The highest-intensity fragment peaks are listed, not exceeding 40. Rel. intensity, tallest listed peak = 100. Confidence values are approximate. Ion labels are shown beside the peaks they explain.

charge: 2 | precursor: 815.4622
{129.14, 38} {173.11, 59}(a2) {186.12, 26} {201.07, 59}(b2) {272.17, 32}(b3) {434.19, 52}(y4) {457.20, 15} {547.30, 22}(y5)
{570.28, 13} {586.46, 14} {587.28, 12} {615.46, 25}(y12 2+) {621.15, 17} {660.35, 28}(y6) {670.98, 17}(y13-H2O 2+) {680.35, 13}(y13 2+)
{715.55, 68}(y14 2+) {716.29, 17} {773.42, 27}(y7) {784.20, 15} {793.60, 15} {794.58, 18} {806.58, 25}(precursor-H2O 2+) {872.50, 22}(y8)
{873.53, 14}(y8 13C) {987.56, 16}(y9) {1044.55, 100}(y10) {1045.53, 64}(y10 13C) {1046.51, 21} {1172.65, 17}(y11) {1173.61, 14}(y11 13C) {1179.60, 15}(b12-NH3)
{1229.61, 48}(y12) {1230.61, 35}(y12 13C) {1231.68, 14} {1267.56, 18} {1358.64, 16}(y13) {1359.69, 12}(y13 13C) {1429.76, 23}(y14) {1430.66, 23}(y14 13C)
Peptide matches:
  TVAEGKGN[+0.9840]VILIGTTR 95%
PTMs: deamidation on N8
Chemical formula: C70H124N20O24
Calculated monoisotopic mass: 1628.9097 Da
Precursor mass error: +0.1 ppm
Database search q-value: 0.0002
From protein: Echinoderm microtubule-associated protein-like 1 (Eml1, Q05BC3)
Measured neutral mass: 1628.910 Da
Order not fixed by the main ion series: T1-V2, G13-R16

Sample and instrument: Protease: trypsin. Fragmentation: HCD; instrument: Orbitrap Fusion. Fragments were measured at unit resolution, so match them within 0.5 m/z.